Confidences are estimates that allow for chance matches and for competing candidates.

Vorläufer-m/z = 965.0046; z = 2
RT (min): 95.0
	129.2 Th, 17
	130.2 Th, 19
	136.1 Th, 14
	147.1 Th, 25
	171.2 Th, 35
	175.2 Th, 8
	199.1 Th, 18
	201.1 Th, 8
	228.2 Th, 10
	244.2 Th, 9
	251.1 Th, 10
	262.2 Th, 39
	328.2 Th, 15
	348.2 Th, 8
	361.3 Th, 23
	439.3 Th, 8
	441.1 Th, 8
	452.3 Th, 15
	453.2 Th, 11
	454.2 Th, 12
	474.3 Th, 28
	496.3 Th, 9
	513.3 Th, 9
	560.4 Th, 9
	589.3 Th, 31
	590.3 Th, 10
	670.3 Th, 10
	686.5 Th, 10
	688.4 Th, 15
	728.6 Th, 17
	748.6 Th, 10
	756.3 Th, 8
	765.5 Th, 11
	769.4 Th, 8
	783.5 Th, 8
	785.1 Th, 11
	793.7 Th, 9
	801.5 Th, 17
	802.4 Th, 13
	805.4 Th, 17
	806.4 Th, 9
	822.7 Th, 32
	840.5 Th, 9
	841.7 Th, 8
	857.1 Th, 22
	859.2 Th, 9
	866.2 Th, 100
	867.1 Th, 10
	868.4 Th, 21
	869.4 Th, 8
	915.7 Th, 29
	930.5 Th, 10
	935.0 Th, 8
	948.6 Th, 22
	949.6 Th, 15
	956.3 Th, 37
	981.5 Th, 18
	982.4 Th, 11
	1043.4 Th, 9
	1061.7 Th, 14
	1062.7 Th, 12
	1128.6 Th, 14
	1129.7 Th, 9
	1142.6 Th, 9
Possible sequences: {"VVSGGTDN[Deamidated]HLFLVDLVDK": "90%"}
Mods: deamidation on N8 | Chemical formula: C86H137N21O29 | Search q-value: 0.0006 | Residues the ladder does not order: T6-H9
Assignments: 866.2 y16++; 262.2 y2; 956.3 prec-H2O++; 171.2 a2; 822.7 y15++; 589.3 y5; 915.7 y17++; 474.3 y4; 147.1 y1; 361.3 y3; 948.6 y8; 868.4 b9; 199.1 b2; 981.5 b10; 129.2 y1-H2O; 801.5 y7; 688.4 y6; 949.6 y8 isotope; 1128.6 b11; 1061.7 y9; 1062.7 y9 isotope; 785.1 b15++ or y14-H2O++; 982.4 b10 isotope; 765.5 y13++; 590.3 y5 isotope; 930.5 y8-H2O; 1129.7 b11 isotope; 783.5 y7-H2O; 869.4 b9 isotope; 756.3 y13-H2O++

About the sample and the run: Enzyme used for proteolysis: trypsin. Data were collected with HCD fragmentation on Orbitrap Fusion. MS2 resolution: low (0.5 m/z tolerance).